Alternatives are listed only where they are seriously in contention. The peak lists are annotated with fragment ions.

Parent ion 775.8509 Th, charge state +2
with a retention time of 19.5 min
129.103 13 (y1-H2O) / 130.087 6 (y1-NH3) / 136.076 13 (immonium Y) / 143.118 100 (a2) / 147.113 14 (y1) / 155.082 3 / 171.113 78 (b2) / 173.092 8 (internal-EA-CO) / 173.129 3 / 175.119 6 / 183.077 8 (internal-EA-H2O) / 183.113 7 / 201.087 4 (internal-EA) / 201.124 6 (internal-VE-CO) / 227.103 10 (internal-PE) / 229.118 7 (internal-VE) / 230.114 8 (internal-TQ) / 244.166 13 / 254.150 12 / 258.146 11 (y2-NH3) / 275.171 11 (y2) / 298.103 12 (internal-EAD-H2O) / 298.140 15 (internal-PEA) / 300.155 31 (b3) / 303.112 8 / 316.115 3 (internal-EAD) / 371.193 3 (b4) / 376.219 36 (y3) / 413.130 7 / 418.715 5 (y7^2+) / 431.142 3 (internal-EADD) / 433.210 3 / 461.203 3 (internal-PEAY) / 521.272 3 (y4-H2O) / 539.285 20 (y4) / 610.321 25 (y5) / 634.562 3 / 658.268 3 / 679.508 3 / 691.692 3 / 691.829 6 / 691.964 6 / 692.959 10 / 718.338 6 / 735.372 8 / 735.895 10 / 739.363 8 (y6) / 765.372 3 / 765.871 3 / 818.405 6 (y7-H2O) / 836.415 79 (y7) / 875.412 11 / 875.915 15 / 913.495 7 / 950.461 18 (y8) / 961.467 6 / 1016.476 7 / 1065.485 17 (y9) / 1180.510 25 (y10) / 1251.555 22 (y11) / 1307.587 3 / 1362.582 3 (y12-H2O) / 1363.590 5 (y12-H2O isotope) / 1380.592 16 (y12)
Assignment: AVEADDNPEAYTQK
Probability: 99%
Modified residues: none | Chemical formula: C65H99N17O27 | Calculated monoisotopic mass: 1549.6896 Da | Precursor error: -1.5 ppm | Intensity explained: 79% | Observed mass: 1549.687 Da | Residues whose order the peaks leave open: A1-V2

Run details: Protease: trypsin. MS instrument: Q Exactive.